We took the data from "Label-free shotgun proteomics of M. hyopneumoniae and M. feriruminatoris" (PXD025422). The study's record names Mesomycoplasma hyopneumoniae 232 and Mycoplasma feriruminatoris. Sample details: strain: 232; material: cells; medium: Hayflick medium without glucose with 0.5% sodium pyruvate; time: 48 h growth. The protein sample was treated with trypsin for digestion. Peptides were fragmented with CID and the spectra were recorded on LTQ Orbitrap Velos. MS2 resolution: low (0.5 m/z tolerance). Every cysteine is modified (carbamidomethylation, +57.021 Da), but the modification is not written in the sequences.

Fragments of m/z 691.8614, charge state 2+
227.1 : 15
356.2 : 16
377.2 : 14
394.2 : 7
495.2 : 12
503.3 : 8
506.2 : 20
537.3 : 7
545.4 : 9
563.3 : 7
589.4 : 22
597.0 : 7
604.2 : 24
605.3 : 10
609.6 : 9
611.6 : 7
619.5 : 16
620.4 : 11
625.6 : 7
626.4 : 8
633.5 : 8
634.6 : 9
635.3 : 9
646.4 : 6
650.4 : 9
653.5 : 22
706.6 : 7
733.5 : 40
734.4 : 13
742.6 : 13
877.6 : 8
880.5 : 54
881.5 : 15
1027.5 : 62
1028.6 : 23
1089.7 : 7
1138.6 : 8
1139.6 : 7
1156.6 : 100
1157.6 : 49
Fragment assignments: y3+ = 377.2, y4+ = 506.2, y5+ = 619.5, y6+ = 733.5, y7+ = 880.5, y8+ = 1027.5, y9+ = 1156.6, y10++ = 635.3, b2+ = 227.1, b3+ = 356.2, b4+ = 503.3, b5+ = 650.4, b7+ = 877.6, y9-H2O+ = 1138.6, y10-H2O++ = 626.4, b9-H2O+ = 1089.7, y6+ isotope = 734.4, y7+ isotope = 881.5, y8+ isotope = 1028.6, y9+ isotope = 1157.6
Proposed peptide: IIEFFNLETEK, near certain
Formula: C65H99N13O20
Calculated mass: 1381.7129 Da
Explained intensity: 70%
Source protein: Choline kinase (mhp596, Q5ZZW1)
Location: 191-201
Organism: Mesomycoplasma hyopneumoniae
Observed mass: 1381.708 Da
Order not shown by the fragments: T9-K11